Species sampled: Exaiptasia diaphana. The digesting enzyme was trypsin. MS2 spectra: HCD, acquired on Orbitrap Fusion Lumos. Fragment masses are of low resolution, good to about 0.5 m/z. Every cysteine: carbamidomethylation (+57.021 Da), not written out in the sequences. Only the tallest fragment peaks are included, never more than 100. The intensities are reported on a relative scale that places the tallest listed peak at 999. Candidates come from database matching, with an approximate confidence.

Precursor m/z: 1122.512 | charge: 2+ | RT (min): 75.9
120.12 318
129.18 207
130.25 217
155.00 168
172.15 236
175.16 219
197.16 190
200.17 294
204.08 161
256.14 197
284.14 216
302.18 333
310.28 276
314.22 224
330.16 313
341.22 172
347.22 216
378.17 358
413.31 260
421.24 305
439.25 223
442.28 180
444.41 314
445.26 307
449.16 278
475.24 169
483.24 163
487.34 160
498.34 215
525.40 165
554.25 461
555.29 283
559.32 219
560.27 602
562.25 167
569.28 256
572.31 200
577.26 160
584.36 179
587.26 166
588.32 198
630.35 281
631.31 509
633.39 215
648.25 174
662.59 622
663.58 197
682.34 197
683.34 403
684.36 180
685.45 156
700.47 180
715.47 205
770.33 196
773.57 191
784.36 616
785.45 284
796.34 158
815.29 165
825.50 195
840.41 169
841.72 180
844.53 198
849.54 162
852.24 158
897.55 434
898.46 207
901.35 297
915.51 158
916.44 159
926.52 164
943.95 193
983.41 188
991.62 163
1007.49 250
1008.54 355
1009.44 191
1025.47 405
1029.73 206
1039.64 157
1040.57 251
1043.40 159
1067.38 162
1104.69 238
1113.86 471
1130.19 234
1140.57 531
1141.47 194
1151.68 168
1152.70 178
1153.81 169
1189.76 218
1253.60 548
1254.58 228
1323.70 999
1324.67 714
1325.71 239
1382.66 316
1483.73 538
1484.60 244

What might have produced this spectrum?
QAFDDALTELDQLTEDEYK
Reliability: 99%

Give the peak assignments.
imm. F 120.12
y1-18 129.18
a2 172.15
b2 200.17
y2 310.28
b3-17 330.16
b3 347.22
y3-18 421.24
y3 439.25
y4 554.25
b5-18 559.32
b5-17 560.27
b5 577.26
b6-18 630.35
b6-17 631.31
b6 648.25
y5 683.34
y5 isotope 684.36
y6 784.36
y6 isotope 785.45
y7 897.55
y7 isotope 898.46
b9 991.62
y8-18 1007.49
y8-17 1008.54
y8-17 isotope 1009.44
y8 1025.47
b10 1104.69
precursor-18(2+) 1113.86
y9 1140.57
y9 isotope 1141.47
y10 1253.60
y10 isotope 1254.58
y11 1382.66
y12 1483.73
y12 isotope 1484.60

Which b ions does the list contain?
b2, b3, b5, b6, b9 and b10.